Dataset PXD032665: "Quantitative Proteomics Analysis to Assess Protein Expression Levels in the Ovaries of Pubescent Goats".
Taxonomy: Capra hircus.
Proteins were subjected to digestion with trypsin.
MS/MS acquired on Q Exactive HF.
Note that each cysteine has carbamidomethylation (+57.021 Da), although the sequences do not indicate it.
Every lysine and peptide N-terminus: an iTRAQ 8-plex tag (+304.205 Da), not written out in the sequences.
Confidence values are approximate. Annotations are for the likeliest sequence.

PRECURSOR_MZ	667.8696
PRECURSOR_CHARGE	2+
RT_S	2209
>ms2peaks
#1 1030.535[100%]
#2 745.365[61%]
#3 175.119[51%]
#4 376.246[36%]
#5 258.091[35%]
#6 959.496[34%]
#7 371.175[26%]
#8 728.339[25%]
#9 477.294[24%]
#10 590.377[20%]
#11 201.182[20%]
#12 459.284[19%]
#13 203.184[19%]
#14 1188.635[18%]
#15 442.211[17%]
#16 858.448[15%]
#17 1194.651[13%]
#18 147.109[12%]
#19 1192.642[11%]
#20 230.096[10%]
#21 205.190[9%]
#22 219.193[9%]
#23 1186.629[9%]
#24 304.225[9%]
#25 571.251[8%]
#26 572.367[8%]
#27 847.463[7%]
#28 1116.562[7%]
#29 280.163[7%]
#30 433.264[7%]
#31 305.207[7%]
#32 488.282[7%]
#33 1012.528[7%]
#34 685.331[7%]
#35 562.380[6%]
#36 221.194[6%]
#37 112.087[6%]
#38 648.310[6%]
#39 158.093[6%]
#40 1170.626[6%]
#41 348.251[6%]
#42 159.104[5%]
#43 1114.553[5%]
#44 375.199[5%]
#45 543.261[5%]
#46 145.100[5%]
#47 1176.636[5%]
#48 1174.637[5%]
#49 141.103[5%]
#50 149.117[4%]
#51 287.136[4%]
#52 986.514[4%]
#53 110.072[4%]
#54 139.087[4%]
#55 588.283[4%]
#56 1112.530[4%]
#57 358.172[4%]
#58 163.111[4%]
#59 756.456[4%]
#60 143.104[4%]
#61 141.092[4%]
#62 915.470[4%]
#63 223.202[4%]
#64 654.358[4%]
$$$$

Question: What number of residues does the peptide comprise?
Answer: Length: 9 residues.

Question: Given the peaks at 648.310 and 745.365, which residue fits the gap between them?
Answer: The gap comes to 97.055. The residue that fits is proline (P), residue mass 97.053.

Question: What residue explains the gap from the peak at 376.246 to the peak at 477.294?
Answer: Gap 101.048: threonine (T), residue mass 101.048.

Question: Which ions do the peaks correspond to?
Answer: y6 = 745.365, y1 = 175.119, b1 = 376.246, int. PC = 258.091, y8 = 959.496, int. IPC = 371.175, y6-NH3 = 728.339, b2 = 477.294, b3 = 590.377, b2-H2O = 459.284, int. PCLA = 442.211, y7 = 858.448, int. PC-CO = 230.096, int. PCLAE = 571.251, b3-H2O = 572.367, b5 = 847.463, y4 = 488.282, a3 = 562.380, imm R-NH3 = 112.087, y5 = 648.310, y1-NH3 = 158.093, a1 = 348.251, y3 = 375.199, y2-NH3 = 287.136, y3-NH3 = 358.172

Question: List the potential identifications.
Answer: ATIPCLAER [very high]

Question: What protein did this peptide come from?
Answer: Interferon-induced GTP-binding protein Mx1 (A0A8C2RST5), residues 313 to 321; the same sequence is also encoded elsewhere (other genes: 5).

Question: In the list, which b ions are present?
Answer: b1, b2, b3 and b5.

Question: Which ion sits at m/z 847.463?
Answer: m/z: 847.463 | Ion: b5 | Description: the first 5 residues (ATIPC), charge 1+

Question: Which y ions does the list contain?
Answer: y1, y3, y4, y5, y6, y7 and y8.